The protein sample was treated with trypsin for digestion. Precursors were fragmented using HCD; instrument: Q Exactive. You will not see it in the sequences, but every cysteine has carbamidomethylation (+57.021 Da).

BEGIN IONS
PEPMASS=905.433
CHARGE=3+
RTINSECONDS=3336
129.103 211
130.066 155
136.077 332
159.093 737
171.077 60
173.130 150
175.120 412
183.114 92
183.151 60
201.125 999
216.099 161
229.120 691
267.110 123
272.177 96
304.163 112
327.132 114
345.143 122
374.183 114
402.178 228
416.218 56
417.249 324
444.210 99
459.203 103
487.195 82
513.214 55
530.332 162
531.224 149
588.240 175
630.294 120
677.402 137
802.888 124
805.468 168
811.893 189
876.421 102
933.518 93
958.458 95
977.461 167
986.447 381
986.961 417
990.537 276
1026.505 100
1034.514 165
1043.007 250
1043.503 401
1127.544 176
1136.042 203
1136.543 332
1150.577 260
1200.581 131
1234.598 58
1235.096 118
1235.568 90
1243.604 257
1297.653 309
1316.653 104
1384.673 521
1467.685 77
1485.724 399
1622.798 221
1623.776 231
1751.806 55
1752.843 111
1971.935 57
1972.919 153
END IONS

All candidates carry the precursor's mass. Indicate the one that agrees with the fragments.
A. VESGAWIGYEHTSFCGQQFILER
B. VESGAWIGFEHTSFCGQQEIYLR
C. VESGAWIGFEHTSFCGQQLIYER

A, which is VESGAWIGYEHTSFCGQQFILER.

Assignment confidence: 0.99
Peak annotations: 136.077 [immonium Y], 159.093 [immonium W], 175.120 [y1], 201.125 [a2], 216.099 [int(SGA)], 229.120 [b2], 267.110 [int(EH)], 304.163 [y2], 345.143 [int(ESGA)], 402.178 [int(SGAW)], 416.218 [a5], 417.249 [y3], 444.210 [b5], 487.195 [int(GYEH)], 530.332 [y4], 531.224 [int(YEHT)], 630.294 [b6], 677.402 [y5], 802.888 [y13-18^2], 805.468 [y6], 811.893 [y13^2], 876.421 [y14^2], 933.518 [y7], 977.461 [y16-18^2], 986.447 [y16^2], 990.537 [y8], 1043.007 [y17^2], 1043.503 [y17^2 M+1], 1127.544 [y18-17^2], 1136.042 [y18^2], 1136.543 [y18^2 M+1], 1150.577 [y9], 1234.598 [y21-18^2], 1235.096 [y21-17^2], 1243.604 [y21^2], 1297.653 [y10], 1384.673 [y11], 1467.685 [y12-18], 1485.724 [y12], 1622.798 [y13], 1751.806 [y14], 1971.935 [y16]